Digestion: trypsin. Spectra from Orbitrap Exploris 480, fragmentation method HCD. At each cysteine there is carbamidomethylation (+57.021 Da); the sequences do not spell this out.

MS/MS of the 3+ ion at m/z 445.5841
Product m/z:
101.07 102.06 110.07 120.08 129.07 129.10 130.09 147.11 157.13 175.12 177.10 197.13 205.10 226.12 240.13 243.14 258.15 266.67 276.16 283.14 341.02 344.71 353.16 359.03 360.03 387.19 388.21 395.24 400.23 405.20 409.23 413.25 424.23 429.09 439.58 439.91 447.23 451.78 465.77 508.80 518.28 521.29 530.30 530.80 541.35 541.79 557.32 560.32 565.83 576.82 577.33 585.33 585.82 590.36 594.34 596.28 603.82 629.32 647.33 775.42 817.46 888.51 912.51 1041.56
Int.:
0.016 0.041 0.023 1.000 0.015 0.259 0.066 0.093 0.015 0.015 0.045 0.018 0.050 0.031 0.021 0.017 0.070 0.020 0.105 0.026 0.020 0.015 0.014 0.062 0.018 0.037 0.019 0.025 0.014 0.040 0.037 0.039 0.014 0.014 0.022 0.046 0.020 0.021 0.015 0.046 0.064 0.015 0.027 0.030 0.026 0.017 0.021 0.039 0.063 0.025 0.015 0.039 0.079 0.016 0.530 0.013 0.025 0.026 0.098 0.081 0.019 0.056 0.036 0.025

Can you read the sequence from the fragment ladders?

The precursor's neutral mass is 1333.730 Da, given m/z 445.5841 and charge 3+.

The y-ion series, read from the C-terminus, with a start of 19.018 (water plus a proton):
y1 147.11: +128.09 = K
y2 276.16: +129.05 = E
y3 405.20: +129.04 = E
y4 518.28: +113.08 = L/I
y5 647.33: +129.05 = E
y6 775.42: +128.09 = K
y7 888.51: +113.09 = L/I
Last y ion to whole peptide (MH+): 446.23 = an open gap

Series: b; read from: N-terminus; start: a proton (1.007):
b2 205.10: +204.09 = a gap (could be F + G, in either order)
b4 447.23: +242.13 = a gap (could be E + L/I, or K + N, in either order)
b5 560.32: +113.09 = L/I
b7 817.46: +257.14 = a gap (could be E + K, or R + T, in either order)

So far the sequence reads (204.09 Da)(242.13 Da)LKELEEK, with masses in place of the unread parts. L is written for L/I.

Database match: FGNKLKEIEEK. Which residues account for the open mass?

204.09 = FG (calculated 204.090)
242.13 = NK (calculated 242.138)
The whole peptide comes to 1333.724 Da, against 1333.730 measured.

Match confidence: 0.99
What each peak is: 102.06 is E immonium; 120.08 is F immonium; 129.10 is y1-H2O; 130.09 is y1-NH3; 147.11 is y1; 177.10 is a2; 205.10 is b2; 243.14 is internal-NK; 258.15 is y2-H2O; 276.16 is y2; 344.71 is b6^2; 387.19 is y3-H2O; 388.21 is y6^2; 400.23 is b7-H2O^2; 405.20 is y3; 409.23 is b7^2; 413.25 is internal-GNKL; 439.58 is prec-H2O^3; 439.91 is prec-NH3^3; 447.23 is b4; 465.77 is b8^2; 508.80 is y8^2; 518.28 is y4; 521.29 is b9-H2O^2; 530.30 is b9^2; 530.80 is b9^2 M+1; 557.32 is y9-NH3^2; 560.32 is b5; 565.83 is y9^2; 585.33 is y10-H2O^2; 585.82 is y10-NH3^2; 594.34 is y10^2; 629.32 is y5-H2O; 647.33 is y5; 775.42 is y6; 817.46 is b7; 888.51 is y7